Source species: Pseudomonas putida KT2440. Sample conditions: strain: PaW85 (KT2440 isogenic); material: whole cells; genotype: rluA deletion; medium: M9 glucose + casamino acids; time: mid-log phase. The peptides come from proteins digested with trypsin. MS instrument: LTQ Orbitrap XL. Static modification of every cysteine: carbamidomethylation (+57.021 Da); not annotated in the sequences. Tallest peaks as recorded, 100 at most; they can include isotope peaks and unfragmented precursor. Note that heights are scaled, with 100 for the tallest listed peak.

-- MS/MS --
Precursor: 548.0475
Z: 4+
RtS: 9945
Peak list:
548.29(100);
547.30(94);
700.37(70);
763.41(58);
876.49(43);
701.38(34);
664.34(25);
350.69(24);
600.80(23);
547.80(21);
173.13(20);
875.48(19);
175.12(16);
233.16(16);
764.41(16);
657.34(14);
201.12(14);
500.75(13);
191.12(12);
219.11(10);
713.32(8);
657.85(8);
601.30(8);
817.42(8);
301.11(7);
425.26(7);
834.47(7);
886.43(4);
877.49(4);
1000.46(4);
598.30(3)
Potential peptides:
1. AGLHLGDVILSINGEPAGDGRK (prob. 0.90)
Elemental formula: C94H157N29O31; Calculated monoisotopic mass: 2188.1600 Da; Explained intensity: 49%; Bond coverage: 7 of 21; From protein: Quality control serine endoprotease DegS (degS, Q88NB1); Residues: 335-356; Organism: Pseudomonas putida; Observed mass: 2188.161 Da
What each peak is: 173.13 int. LS-CO, 201.12 int. LS, 301.11 int. NGE, 350.69 y7 2+, 500.75 y10 2+, 600.80 y12 2+, 601.30 y12 2+ 13C, 657.34 y13 2+, 657.85 y13 2+ 13C, 664.34 b7, 700.37 y7, 763.41 b8, 764.41 b8 13C, 876.49 b9, 877.49 b9 13C, 886.43 y9